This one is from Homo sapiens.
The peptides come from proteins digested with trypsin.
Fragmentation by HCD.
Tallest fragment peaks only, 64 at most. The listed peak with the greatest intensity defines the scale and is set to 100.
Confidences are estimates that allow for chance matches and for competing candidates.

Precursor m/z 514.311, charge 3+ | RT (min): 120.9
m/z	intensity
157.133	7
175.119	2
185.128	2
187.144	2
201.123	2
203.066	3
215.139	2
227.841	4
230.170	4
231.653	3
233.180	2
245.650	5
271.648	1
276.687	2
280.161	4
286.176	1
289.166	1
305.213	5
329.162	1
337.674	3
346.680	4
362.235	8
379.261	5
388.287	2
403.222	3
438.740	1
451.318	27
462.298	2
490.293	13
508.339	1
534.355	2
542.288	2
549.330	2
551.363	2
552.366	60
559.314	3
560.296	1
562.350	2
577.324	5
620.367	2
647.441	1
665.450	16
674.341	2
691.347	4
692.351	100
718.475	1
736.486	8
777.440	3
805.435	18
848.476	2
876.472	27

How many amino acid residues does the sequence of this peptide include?
It has 9 residues.

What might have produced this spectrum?
(tmtpro)-GQSDIAITK(tmtpro)
Assignment confidence: 99%
Not ruled out: none close

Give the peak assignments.
| m/z | ion |
|---|---|
| 451.318 | y1 |
| 552.366 | y2 |
| 276.687 | y2++ |
| 665.450 | y3 |
| 736.486 | y4 |
| 362.235 | b1 |
| 490.293 | b2 |
| 577.324 | b3 |
| 692.351 | b4 |
| 805.435 | b5 |
| 876.472 | b6 |
| 534.355 | y2-H2O |
| 647.441 | y3-H2O |
| 718.475 | y4-H2O |
| 559.314 | b3-H2O |
| 560.296 | b3-NH3 |
| 674.341 | b4-H2O |
| 462.298 | a2 |
| 549.330 | a3 |
| 777.440 | a5 |
| 848.476 | a6 |
| 157.133 | IA-CO internal |
| 185.128 | IA internal |
| 187.144 | IT-CO internal |
| 203.066 | SD internal |
| 215.139 | IT internal |
| 286.176 | AIT internal |
| 305.213 | whole tag |